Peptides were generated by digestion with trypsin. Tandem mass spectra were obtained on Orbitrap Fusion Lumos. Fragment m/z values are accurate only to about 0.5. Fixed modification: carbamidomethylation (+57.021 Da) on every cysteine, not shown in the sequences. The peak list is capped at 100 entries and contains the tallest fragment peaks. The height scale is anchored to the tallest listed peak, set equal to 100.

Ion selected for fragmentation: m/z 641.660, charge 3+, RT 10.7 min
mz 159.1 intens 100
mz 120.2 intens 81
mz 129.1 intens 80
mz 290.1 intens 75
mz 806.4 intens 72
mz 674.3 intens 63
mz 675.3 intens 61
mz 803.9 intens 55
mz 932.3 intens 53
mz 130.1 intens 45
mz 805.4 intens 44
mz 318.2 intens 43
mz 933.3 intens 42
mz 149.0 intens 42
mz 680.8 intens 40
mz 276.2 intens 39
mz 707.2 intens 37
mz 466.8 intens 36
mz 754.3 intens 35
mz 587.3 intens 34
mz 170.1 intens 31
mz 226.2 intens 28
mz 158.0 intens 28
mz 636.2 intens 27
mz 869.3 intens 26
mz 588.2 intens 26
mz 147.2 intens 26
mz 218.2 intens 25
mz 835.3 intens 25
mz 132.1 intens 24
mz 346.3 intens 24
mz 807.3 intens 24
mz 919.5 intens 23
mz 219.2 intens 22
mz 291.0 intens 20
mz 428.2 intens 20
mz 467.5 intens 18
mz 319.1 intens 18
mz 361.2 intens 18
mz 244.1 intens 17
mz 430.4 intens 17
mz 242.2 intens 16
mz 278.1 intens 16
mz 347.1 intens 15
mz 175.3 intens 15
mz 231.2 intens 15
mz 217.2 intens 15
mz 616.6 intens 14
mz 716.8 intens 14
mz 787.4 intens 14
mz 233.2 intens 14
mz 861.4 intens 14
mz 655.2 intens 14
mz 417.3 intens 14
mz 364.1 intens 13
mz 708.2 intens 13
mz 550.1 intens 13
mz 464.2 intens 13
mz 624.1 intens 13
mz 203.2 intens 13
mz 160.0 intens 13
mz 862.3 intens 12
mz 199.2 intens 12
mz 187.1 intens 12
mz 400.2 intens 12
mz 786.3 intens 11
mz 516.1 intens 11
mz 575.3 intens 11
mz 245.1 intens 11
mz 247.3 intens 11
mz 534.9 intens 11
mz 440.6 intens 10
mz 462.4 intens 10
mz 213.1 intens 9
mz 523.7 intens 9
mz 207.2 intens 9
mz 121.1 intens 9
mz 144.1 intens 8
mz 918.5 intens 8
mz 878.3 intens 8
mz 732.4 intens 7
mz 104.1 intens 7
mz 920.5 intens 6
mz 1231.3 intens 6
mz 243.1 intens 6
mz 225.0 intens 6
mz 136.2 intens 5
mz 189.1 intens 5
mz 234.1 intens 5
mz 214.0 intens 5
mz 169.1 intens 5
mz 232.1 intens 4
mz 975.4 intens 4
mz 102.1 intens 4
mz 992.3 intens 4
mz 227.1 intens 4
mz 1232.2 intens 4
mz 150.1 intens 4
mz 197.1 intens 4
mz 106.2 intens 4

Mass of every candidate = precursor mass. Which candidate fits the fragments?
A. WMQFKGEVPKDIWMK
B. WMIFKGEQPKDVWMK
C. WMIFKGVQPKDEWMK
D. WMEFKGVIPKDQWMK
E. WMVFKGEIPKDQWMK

The answer is E, WMVFKGEIPKDQWMK.

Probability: 99%
Fragment assignments: 104.1 M immonium, 120.2 F immonium, 129.1 y1-H2O, 147.2 y1, 159.1 W immonium, 278.1 y2, 290.1 a2, 318.2 b2, 417.3 b3, 464.2 y3, 466.8 y7 2+, 523.7 y8 2+, 575.3 y4-NH3, 616.6 y10 2+, 674.3 b5-H2O, 680.8 y11 2+, 707.2 y5, 708.2 y5 M+1, 732.4 b6-NH3, 754.3 y12 2+, 803.9 y13 2+, 835.3 y6, 869.3 y14 2+, 878.3 b7, 932.3 y7